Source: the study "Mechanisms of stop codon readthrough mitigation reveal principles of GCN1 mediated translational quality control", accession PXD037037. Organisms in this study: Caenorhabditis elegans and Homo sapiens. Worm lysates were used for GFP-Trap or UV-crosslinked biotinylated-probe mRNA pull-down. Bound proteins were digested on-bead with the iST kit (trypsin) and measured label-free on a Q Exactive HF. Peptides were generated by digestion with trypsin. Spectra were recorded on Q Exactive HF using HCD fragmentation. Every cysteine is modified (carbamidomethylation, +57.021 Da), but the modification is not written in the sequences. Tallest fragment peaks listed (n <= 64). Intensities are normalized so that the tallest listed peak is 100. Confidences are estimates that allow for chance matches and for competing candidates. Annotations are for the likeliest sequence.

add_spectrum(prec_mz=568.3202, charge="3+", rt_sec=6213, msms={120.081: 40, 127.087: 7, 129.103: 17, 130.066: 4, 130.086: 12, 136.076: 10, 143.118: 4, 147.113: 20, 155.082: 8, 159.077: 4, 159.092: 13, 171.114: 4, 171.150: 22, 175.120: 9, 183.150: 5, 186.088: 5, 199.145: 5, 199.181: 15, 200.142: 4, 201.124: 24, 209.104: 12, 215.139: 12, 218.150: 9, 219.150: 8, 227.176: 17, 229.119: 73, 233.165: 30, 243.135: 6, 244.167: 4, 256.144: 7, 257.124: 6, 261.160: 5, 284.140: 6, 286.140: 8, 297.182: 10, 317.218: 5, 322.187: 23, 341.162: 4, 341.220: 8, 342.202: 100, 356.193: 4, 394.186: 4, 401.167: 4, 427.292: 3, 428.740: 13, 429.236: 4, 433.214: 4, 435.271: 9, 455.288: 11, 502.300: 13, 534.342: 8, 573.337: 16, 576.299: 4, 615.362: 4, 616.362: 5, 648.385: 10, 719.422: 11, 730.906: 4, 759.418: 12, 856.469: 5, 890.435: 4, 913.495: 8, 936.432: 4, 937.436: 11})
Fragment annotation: 147.113 (y1 +K); 218.150 (y2 +A); 317.218 (y3 +V); 502.300 (y5 +GQ); 573.337 (y6 +A); 759.418 (y7 +W); 856.469 (y8 +P); 428.740 (y8²⁺); 913.495 (y9 +G); 209.104 (b2 +AH); 322.187 (b3 +L); 435.271 (b4 +I); 534.342 (b5 +V); 648.385 (b6 +N); 719.422 (b7 +A); 129.103 (y1-H2O); 130.086 (y1-NH3); 201.124 (y2-NH3); 257.124 (internal NAA); 341.162 (internal GPW); 356.193 (internal VNAA); 159.092 (immonium W)
Putative peptide: AHLIVNAAGPWAGQVAK - 99%
Molecular formula: C78H123N23O20
Precursor error: +4.3 ppm
Protein's organism: Caenorhabditis elegans
Precursor neutral mass: 1701.939 Da